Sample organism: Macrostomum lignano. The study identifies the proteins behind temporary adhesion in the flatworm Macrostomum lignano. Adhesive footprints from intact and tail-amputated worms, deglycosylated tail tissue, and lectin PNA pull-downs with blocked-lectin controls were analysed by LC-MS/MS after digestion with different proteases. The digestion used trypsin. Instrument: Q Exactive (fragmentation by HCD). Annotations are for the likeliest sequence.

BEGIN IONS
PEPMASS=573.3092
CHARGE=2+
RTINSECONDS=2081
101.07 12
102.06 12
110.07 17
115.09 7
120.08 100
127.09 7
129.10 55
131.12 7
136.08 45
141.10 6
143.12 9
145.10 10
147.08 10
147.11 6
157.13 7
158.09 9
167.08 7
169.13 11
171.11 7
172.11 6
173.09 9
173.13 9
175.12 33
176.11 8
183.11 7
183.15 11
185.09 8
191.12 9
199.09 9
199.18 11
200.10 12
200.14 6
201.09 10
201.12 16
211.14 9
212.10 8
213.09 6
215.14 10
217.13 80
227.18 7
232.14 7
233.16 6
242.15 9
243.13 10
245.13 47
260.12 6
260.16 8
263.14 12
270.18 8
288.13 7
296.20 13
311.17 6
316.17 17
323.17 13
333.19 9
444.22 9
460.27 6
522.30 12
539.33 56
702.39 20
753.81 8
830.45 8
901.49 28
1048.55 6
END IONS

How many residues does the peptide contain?
It has 10 residues.

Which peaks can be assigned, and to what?
imm. Q: 101.07
imm. F: 120.08
imm. Y: 136.08
internal LG-CO: 143.12
y1-NH3: 158.09
internal LG: 171.11
internal AQ-CO: 172.11
y1: 175.12
internal PL-CO: 183.15
internal AQ: 200.10
internal PL: 211.14
a2: 217.13
y2: 232.14
b2: 245.13
b3: 316.17
b4: 444.22
y5-NH3: 522.30
y5: 539.33
y6: 702.39
y7: 830.45
y8: 901.49
y9: 1048.55

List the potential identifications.
PFAQYPPLGR (99%)